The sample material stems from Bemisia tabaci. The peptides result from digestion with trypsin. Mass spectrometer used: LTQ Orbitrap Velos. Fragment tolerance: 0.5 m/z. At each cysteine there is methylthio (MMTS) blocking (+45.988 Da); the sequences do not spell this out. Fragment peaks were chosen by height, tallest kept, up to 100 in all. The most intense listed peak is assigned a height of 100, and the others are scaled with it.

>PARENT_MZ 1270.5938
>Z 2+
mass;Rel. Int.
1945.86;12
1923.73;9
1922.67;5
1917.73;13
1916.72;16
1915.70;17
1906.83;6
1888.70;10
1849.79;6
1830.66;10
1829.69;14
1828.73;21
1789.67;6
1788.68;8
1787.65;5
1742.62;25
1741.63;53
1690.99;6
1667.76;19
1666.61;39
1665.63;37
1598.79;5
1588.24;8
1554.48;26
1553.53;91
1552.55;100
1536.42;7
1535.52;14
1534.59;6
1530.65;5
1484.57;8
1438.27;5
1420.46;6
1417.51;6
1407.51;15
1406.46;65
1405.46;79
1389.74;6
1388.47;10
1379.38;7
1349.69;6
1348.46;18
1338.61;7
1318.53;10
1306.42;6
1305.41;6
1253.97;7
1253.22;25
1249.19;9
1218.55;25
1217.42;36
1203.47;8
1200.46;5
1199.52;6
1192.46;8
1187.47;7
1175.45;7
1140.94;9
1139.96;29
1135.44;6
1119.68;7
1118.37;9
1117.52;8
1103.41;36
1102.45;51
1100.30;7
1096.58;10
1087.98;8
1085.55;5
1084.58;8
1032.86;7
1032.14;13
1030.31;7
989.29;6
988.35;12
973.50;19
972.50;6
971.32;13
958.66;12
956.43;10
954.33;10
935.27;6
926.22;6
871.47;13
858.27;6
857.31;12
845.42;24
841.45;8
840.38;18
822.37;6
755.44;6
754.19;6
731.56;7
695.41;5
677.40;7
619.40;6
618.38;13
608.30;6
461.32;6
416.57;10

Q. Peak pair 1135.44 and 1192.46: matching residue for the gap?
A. The observed gap, 57.02, agrees with the residue mass of glycine (G), 57.02.

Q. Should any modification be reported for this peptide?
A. No.

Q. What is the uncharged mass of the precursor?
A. Result 2539.173 Da; calc: (m/z − 1.00728) × 2.

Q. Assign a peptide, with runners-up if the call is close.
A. {"NFSEFSYIFGMDEQNISDLKR": "high, 99%"}

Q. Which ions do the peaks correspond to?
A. 618.38 is y5, 619.40 is y5 iso1, 845.42 is y7, 857.31 is b7-H2O, 956.43 is y8-NH3, 971.32 is b8-NH3, 972.50 is b8-NH3 iso1, 973.50 is y8, 988.35 is b8, 989.29 is b8 iso1, 1032.14 is y17^2+, 1096.58 is y18^2+, 1102.45 is y9, 1103.41 is y9 iso1, 1118.37 is b9-NH3, 1135.44 is b9, 1139.96 is y19^2+, 1175.45 is b10-NH3, 1192.46 is b10, 1199.52 is y10-H2O, 1217.42 is y10, 1218.55 is y10 iso1, 1305.41 is b11-H2O, 1348.46 is y11, 1388.47 is y12-NH3, 1405.46 is y12, 1406.46 is y12 iso1, 1420.46 is b12-H2O, 1534.59 is y13-H2O, 1535.52 is y13-NH3, 1536.42 is y13-NH3 iso1, 1552.55 is y13, 1553.53 is y13 iso1, 1665.63 is y14, 1666.61 is y14 iso1, 1828.73 is y15, 1829.69 is y15 iso1, 1915.70 is y16, 1916.72 is y16 iso1, 1922.67 is b16

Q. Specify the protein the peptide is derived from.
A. Phosphotyrosine protein phosphatase I domain-containing protein (BEMITA_LOCUS12598, A0A9P0F8K4), residues 142 to 162.